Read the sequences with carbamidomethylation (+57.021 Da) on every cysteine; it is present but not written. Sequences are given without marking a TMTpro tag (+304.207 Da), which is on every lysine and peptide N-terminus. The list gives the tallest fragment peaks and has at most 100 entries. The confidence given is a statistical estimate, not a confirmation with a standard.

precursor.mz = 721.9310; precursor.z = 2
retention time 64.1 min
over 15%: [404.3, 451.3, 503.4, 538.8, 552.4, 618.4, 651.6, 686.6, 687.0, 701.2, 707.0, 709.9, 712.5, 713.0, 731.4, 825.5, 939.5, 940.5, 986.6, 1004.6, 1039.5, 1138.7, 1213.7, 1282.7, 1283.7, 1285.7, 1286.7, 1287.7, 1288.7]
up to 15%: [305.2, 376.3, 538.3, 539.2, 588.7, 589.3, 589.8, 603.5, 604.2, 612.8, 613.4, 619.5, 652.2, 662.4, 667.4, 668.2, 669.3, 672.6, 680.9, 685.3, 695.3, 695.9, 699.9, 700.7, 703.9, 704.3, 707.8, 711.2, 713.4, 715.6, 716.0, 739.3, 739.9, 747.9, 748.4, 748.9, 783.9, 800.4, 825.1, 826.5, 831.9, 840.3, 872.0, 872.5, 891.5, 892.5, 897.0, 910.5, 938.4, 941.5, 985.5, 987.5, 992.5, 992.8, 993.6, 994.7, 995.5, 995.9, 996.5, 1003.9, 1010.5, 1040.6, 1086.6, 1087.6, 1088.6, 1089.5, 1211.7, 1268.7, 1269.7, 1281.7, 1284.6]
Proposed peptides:
1) VVDICTK	high
Calculated monoisotopic mass: 1441.8460 Da; Mass error: +1.0 ppm; Matched intensity: 36%; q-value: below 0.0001; Protein match: K(+)-insensitive pyrophosphate-energized proton pump (hppA, A0A291QC56); Protein positions: 623-629; Species: Streptomyces formicae; Observed mass: 1441.847 Da
Fragment matches: [(451.3, "y1"), (552.4, "y2"), (712.5, "y3"), (825.5, "y4"), (940.5, "y5"), (1039.5, "y6"), (404.3, "b1"), (503.4, "b2"), (618.4, "b3"), (731.4, "b4"), (891.5, "b5"), (992.5, "b6"), (376.3, "a1"), (713.0, "p-H2O 2+"), (619.5, "b3 iso1"), (826.5, "y4 iso1"), (892.5, "b5 iso1"), (941.5, "y5 iso1"), (1040.6, "y6 iso1")]

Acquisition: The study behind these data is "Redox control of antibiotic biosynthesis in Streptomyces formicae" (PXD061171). The sample derives from Streptomyces formicae. Recorded for this sample: material: whole-cell biomass; medium: SFM agar; time: 5 days growth. The peptides result from digestion with trypsin. Acquisition details: instrument Orbitrap Eclipse, fragmentation CID. Fragments were measured at unit resolution, so match them within 0.5 m/z.